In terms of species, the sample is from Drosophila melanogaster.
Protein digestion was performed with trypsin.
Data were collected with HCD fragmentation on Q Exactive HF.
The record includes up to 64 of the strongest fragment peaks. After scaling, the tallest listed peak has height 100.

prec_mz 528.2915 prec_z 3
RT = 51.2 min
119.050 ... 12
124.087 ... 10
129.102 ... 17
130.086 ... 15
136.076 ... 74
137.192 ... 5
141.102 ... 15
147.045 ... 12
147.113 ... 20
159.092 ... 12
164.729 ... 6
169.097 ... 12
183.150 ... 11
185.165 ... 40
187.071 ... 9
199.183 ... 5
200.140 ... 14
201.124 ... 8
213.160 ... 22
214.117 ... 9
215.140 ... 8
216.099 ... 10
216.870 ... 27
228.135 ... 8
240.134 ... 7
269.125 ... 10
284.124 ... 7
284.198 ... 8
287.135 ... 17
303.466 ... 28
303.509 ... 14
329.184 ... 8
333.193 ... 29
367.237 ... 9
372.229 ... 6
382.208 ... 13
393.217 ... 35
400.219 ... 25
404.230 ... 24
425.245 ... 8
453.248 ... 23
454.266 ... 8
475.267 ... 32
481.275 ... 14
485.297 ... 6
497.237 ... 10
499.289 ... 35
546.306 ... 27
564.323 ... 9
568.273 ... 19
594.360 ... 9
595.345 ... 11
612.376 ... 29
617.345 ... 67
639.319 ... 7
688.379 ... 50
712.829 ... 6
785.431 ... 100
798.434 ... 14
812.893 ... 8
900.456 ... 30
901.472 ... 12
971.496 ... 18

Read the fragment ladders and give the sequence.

Precursor neutral mass is 1581.853 Da (m/z 528.2915, charge state 3+).

With water plus a proton (19.018) as the starting point, the y ladder from the C-terminus reads:
y1 147.113: +128.095 = K
y2 333.193: +186.080 = W
y3 404.230: +71.037 = A
y4 475.267: +71.037 = A
y5 546.306: +71.039 = A
y6 617.345: +71.039 = A
y7 688.379: +71.034 = A
y8 785.431: +97.052 = P
y9 900.456: +115.025 = D
y10 971.496: +71.040 = A
Last y ion to whole peptide (MH+): 611.36 = unidentified residues

b fragments, read from the N-terminus, starting with one proton (1.007):
b2 213.160: +212.153 = a gap that may be L/I + V (this step gives no order)
b3 284.198: +71.038 = A
b5 499.289: +215.091 = a gap that may be N + T, or Q + S (this step gives no order)
b6 612.376: +113.087 = L/I
b8 798.434: +186.058 = a gap that may be A + D, or E + G (this step gives no order)

So far the sequence reads [212.153 Da]A[215.091 Da]LADPAAAAAWK, with masses in place of the unread parts. Any L could be I.

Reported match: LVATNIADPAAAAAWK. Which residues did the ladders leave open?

LV weighs 212.152, for the gap of 212.153.
TN weighs 215.091, for the gap of 215.091.
Calculated mass 1581.851 Da; observed 1581.853 Da.

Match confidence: firm
Identified fragments: 785.431 [y8]; 617.345 [y6]; 688.379 [y7]; 185.165 [a2]; 499.289 [b5]; 393.217 [y8^2]; 475.267 [y4]; 900.456 [y9]; 333.193 [y2]; 612.376 [b6]; 546.306 [y5]; 400.219 [internal ATNI]; 404.230 [y3]; 453.248 [internal PAAAAA]; 213.160 [b2]; 147.113 [y1]; 971.496 [y10]; 287.135 [internal ATN]; 129.102 [y1-H2O]; 130.086 [y1-NH3]; 141.102 [internal PA-CO]; 481.275 [b5-H2O]; 798.434 [b8]; 200.140 [internal NI-CO]; 382.208 [internal PAAAA]; 159.092 [imm. W]; 169.097 [internal PA]; 595.345 [b6-NH3]; 269.125 [internal ATN-H2O]; 216.099 [internal TN]; 594.360 [b6-H2O]; 187.071 [internal AD]; 367.237 [b4-H2O]; 228.135 [internal NI]; 329.184 [internal TNI]; 284.198 [b3]; 240.134 [internal PAA]; 284.124 [internal ADP]